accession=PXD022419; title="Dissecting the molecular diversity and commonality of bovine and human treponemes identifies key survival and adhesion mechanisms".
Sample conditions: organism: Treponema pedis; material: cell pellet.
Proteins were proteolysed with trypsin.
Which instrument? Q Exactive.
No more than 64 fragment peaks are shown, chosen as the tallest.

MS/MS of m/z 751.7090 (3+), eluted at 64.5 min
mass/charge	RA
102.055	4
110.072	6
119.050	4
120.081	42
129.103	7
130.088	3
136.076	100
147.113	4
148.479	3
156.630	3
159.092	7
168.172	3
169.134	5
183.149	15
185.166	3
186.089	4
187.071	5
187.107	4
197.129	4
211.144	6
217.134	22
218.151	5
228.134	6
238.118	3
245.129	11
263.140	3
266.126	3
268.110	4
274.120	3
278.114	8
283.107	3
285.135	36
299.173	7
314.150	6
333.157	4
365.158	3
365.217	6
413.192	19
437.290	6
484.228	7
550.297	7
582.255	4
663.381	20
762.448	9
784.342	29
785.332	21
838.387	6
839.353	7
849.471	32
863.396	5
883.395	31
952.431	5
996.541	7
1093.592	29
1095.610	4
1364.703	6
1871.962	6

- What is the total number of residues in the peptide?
  It contains 20 residues.

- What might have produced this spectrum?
  FHQAGENVYNPFSVINAFAK, 99%

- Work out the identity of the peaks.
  {"147.113": "y1", "218.151": "y2", "365.217": "y3", "550.297": "y5", "663.381": "y6", "762.448": "y7", "849.471": "y8", "996.541": "y9", "1093.592": "y10", "285.135": "b2", "413.192": "b3", "484.228": "b4", "784.342": "b7", "883.395": "b8", "129.103": "y1-H2O", "130.088": "y1-NH3", "186.089": "internal-NA", "187.071": "internal-GE", "187.107": "internal-SV", "217.134": "internal-PF-CO", "228.134": "internal-IN", "245.129": "internal-PF", "263.140": "internal-VY", "266.126": "internal-HQ", "278.114": "internal-YN", "333.157": "internal-NAF", "102.055": "imm E", "110.072": "imm H", "120.081": "imm F", "136.076": "imm Y"}